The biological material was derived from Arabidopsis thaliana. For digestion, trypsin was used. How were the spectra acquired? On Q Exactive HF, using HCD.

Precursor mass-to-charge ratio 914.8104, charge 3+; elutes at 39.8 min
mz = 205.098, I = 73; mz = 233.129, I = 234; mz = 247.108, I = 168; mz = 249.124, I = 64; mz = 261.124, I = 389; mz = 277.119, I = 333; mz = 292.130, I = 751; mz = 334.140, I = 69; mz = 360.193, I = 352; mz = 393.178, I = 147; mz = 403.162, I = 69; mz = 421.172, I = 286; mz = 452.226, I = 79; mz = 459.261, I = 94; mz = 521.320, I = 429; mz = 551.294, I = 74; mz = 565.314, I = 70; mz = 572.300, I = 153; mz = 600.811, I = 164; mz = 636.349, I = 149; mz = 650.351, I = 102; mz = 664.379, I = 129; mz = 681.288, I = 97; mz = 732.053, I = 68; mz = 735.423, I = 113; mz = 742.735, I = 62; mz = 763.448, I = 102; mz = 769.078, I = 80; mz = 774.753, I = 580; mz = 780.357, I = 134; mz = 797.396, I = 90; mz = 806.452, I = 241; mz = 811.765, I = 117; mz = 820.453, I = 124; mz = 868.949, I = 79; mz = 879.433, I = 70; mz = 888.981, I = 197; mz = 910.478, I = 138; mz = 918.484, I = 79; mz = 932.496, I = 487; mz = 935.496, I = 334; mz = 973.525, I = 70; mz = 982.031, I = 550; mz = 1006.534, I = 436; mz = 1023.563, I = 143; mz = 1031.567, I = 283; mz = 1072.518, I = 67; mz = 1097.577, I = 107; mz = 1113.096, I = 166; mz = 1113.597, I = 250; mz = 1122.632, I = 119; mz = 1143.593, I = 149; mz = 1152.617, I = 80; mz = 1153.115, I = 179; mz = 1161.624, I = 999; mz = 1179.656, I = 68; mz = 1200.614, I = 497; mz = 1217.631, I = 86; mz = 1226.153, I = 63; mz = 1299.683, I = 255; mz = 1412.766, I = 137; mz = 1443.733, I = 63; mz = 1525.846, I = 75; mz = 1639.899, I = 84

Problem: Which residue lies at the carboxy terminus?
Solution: K (lysine).

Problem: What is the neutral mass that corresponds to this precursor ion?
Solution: (m/z − 1.00728) × 3 = 2741.409 Da.

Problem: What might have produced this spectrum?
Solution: SGFEPYVVSHNLLVGHAEAVDAFRK (confidence 99%)

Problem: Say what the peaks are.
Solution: 205.098 = GF internal; 233.129 = PY-CO internal; 249.124 = FE-CO internal; 261.124 = PY internal; 277.119 = FE internal; 292.130 = b(3)+; 334.140 = GFE internal; 360.193 = PYV internal; 393.178 = a(4)+; 403.162 = b(4)-H2O+; 421.172 = b(4)+; 452.226 = SHNL internal; 459.261 = PYVV internal; 521.320 = y(4)+; 572.300 = y(10)++; 600.811 = y(11)++; 636.349 = y(5)+; 650.351 = y(12)++; 681.288 = b(6)+; 735.423 = y(6)+; 780.357 = b(7)+; 806.452 = y(7)+; 820.453 = y(15)++; 868.949 = b(16)++; 879.433 = b(8)+; 888.981 = y(16)++; 932.496 = y(17)++; 935.496 = y(8)+; 973.525 = y(18)-NH3++; 982.031 = y(18)++; 1006.534 = y(9)+; 1031.567 = y(19)++; 1113.096 = y(20)++; 1113.597 = y(20)++ iso1; 1143.593 = y(10)+; 1152.617 = y(21)-H2O++; 1153.115 = y(21)-NH3++; 1161.624 = y(21)++; 1200.614 = y(11)+; 1217.631 = y(22)-NH3++; 1226.153 = y(22)++; 1299.683 = y(12)+; 1412.766 = y(13)+; 1443.733 = b(13)+; 1525.846 = y(14)+; 1639.899 = y(15)+

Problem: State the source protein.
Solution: Beta-glucosidase 19 (BGLU19, Q9LIF9), residues 236 to 260 (other genes whose proteins hold it: 2).